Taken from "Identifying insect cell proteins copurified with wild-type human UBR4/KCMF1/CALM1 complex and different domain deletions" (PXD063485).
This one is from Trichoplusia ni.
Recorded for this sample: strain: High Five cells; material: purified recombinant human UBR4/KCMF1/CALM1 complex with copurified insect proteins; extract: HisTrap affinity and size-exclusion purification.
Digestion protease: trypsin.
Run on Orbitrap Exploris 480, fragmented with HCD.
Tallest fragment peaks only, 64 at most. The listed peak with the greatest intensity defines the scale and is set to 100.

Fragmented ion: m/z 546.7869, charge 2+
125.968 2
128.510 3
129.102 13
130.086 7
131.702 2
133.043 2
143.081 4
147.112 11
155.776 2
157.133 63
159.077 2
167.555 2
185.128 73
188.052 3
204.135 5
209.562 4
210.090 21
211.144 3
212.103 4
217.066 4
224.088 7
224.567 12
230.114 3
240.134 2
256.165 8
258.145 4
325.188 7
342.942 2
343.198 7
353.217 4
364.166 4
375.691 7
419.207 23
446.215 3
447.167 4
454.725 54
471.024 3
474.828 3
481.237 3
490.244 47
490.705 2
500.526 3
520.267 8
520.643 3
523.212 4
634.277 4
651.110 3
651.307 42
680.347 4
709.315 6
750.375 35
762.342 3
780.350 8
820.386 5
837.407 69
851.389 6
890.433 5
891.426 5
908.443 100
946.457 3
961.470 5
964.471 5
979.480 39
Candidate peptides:
1. LAASVMRC[+57.0215]GK, probability 0.99
Formula: C44H81N15O13S2; Calculated monoisotopic mass: 1091.5580 Da; Matched intensity: 83%; Backbone bonds with an ion: 9 of 9; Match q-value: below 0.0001; Protein match: Ribosomal protein L19 (LOC113496638, A0A7E5VTX2); Protein positions: 10-19
Assigned peaks: 129.102 (y1-H2O), 130.086 (y1-NH3), 133.043 (immonium C(cam)), 143.081 (internal AA), 147.112 (y1), 157.133 (a2), 159.077 (internal AS), 185.128 (b2), 204.135 (y2), 212.103 (internal AAS-H2O), 230.114 (internal AAS), 240.134 (internal ASV-H2O), 256.165 (b3), 258.145 (internal ASV), 325.188 (b4-H2O), 343.198 (b4), 364.166 (y3), 375.691 (y6 2+), 419.207 (y7 2+), 446.215 (y8-NH3 2+), 454.725 (y8 2+), 481.237 (y9-H2O 2+), 490.244 (y9 2+), 520.267 (y4), 634.277 (y5-NH3), 651.307 (y5), 750.375 (y6), 820.386 (y7-NH3), 837.407 (y7), 890.433 (y8-H2O), 908.443 (y8), 946.457 (b9), 961.470 (y9-H2O), 979.480 (y9)